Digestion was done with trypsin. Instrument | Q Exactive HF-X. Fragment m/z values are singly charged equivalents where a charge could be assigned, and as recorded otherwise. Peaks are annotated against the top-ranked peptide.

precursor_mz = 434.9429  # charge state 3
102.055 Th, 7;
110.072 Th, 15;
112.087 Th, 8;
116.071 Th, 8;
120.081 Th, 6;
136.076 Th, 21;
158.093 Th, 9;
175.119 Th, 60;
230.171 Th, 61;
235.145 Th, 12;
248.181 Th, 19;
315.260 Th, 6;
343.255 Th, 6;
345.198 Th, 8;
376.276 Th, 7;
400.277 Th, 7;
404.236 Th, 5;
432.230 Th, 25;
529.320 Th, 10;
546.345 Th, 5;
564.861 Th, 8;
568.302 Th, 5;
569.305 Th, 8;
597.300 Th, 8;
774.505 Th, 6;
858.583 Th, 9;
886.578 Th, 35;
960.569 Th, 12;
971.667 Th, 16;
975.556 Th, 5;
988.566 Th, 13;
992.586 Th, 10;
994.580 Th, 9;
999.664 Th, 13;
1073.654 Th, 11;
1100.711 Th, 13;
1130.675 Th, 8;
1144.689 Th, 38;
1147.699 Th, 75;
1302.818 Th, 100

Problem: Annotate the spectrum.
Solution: y1 175.12; y4 774.51; y6 960.57; b1 343.26; b2 400.28; b3 529.32; b4 886.58; b5 999.66; b6++ 564.86; y1-NH3 158.09; a1 315.26; a4 858.58; a5 971.67; precursor 1302.82; immonium E 102.06; immonium R-NH3 112.09; tag ion 230.17

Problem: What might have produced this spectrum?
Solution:
#1 (tmt)-LGEK(tmt)LER 98%

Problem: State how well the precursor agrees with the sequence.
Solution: The calculated m/z equals 434.9430; accordingly, the error equals -0.3 ppm.

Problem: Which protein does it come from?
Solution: Ladinin-1 (LAD1, O00515), residues 404 to 410.